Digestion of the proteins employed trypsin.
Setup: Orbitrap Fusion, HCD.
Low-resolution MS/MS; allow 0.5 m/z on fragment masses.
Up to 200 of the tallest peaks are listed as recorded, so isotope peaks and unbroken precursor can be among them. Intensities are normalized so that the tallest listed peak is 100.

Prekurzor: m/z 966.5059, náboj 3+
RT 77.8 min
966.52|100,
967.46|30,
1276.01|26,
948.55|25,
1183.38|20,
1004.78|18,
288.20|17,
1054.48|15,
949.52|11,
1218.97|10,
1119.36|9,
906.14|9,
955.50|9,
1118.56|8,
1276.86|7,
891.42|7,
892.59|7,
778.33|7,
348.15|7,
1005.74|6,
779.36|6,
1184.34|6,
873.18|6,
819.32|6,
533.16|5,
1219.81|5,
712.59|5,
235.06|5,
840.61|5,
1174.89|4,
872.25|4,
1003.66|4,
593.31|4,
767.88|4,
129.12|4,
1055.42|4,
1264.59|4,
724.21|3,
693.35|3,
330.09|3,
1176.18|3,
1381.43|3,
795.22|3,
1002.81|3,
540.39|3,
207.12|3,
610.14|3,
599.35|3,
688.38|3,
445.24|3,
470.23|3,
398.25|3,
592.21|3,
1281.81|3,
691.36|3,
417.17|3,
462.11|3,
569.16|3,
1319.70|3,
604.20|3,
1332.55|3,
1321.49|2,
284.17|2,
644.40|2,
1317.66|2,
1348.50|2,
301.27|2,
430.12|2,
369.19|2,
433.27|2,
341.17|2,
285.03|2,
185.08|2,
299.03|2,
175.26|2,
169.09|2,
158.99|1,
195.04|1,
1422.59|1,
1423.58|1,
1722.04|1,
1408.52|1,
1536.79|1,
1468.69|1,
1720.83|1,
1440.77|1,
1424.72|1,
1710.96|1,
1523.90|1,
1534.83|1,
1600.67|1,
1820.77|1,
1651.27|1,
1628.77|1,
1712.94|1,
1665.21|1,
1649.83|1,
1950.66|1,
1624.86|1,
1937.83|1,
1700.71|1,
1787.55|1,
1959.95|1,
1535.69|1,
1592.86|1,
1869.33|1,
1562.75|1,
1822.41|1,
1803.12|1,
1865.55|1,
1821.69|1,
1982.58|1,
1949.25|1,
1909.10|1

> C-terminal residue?
R (arginine).

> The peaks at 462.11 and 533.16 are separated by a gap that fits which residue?
The gap comes to 71.05. The residue that fits is alanine (A), residue mass 71.04.

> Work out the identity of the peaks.
175.26 (y1) | 207.12 (a2) | 235.06 (b2) | 288.20 (y2) | 330.09 (b3-H2O) | 348.15 (b3) | 445.24 (b4-NH3) | 462.11 (b4) | 533.16 (b5) | 599.35 (y11 2+) | 604.20 (y17 3+) | 644.40 (b6-H2O) | 819.32 (y15 2+) | 840.61 (y7) | 872.25 (b8-H2O) | 955.50 (y8) | 1004.78 (y19 2+) | 1054.48 (y20 2+) | 1118.56 (y21 2+) | 1183.38 (y22 2+) | 1218.97 (y23 2+) | 1276.01 (y24 2+) | 1332.55 (y25 2+) | 1700.71 (b16) | 1909.10 (y18)

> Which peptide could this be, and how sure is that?
- M[Oxidation]SINAEEVVVGDLVEVKGGDRIPADLR: 0.99

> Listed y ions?
y1, y2, y7, y8, y11, y15, y17, y18, y19, y20, y21, y22, y23, y24 and y25.

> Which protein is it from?
Sodium/potassium-transporting ATPase subunit alpha-1 (ATP1A1, P05023), residues 178 to 204.